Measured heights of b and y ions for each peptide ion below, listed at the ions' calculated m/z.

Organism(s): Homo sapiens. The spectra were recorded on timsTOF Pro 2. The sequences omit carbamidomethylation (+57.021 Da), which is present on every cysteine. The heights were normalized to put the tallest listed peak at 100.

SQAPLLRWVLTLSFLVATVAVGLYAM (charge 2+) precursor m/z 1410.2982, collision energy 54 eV
554.264 = 63 [y_5]
724.370 = 100 [y_7]
924.486 = 26 [y_9]
952.536 = 32 [b_8]
995.523 = 29 [y_10]
1094.591 = 37 [y_11]
1207.676 = 26 [y_12]
1378.821 = 55 [b_12]
1441.776 = 29 [y_14]

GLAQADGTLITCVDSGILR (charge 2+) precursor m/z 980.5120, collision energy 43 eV
242.150 = 17 [b_3]
288.203 = 52 [y_2]
370.208 = 44 [b_4]
401.287 = 32 [y_3]
441.246 = 62 [b_5]
458.309 = 31 [y_4]
545.341 = 60 [y_5]
556.273 = 30 [b_6]
613.294 = 29 [b_7]
660.367 = 33 [y_6]
714.342 = 35 [b_8]
759.436 = 38 [y_7]
827.426 = 22 [b_9]
919.467 = 40 [y_8]
940.510 = 37 [b_10]
1020.514 = 100 [y_9]
1041.557 = 23 [b_11]
1133.598 = 50 [y_10]
1246.682 = 28 [y_11]
1347.730 = 41 [y_12]
1404.752 = 25 [y_13]
1415.683 = 28 [b_14]
1502.716 = 25 [b_15]
1519.778 = 57 [y_14]
1590.816 = 40 [y_15]

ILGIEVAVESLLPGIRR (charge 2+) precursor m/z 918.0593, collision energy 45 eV
284.197 = 86 [b_3]
331.220 = 37 [y_2]
397.281 = 48 [b_4]
501.326 = 62 [y_4]
526.324 = 13 [b_5]
598.378 = 100 [y_5]
625.392 = 25 [b_6]
696.429 = 15 [b_7]
911.578 = 44 [y_8]
924.540 = 14 [b_9]
1040.621 = 14 [y_9]
1139.690 = 57 [y_10]
1661.000 = 46 [b_16]

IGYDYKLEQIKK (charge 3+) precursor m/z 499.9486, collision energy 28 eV
275.208 = 63 [y_2]
388.292 = 53 [y_3]
443.790 = 20 [y_7^2+]
449.203 = 80 [b_4]
516.350 = 100 [y_4]
525.321 = 82 [y_8^2+]
582.835 = 62 [y_9^2+]
612.319 = 38 [b_10^2+]
645.393 = 50 [y_5]
664.366 = 42 [y_10^2+]
692.877 = 16 [y_11^2+]
740.361 = 13 [b_6]
758.477 = 62 [y_6]
886.572 = 58 [y_7]
982.488 = 66 [b_8]
1110.547 = 45 [b_9]
1164.662 = 28 [y_9]

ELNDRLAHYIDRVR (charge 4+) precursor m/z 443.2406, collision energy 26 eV
273.161 = 76 [y_4^2+]
411.235 = 100 [y_6^2+]
430.288 = 62 [y_3]
479.764 = 63 [y_7^2+]
515.283 = 87 [y_8^2+]
545.315 = 25 [y_4]
571.825 = 37 [y_9^2+]
658.399 = 26 [y_5]
707.389 = 40 [y_11^2+]

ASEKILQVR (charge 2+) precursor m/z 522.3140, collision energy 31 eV
274.187 = 10 [y_2]
288.119 = 3 [b_3]
402.246 = 29 [y_3]
416.214 = 16 [b_4]
515.330 = 86 [y_4]
529.298 = 14 [b_5]
628.414 = 100 [y_5]
642.382 = 11 [b_6]
756.509 = 38 [y_6]
770.441 = 13 [b_7]
885.552 = 16 [y_7]
972.584 = 14 [y_8]

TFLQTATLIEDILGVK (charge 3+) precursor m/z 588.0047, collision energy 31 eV
362.207 = 100 [b_3]
500.308 = 30 [y_9^2+]
529.371 = 41 [y_5]
591.314 = 29 [b_5]
662.351 = 47 [b_6]
700.903 = 53 [y_13^2+]
757.445 = 46 [y_14^2+]

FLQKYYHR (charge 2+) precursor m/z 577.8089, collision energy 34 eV
261.160 = 100 [b_2]
312.178 = 44 [y_2]
389.218 = 68 [b_3]
475.241 = 61 [y_3]
638.305 = 100 [y_4]
766.399 = 47 [y_5]
894.458 = 53 [y_6]
980.499 = 32 [b_7]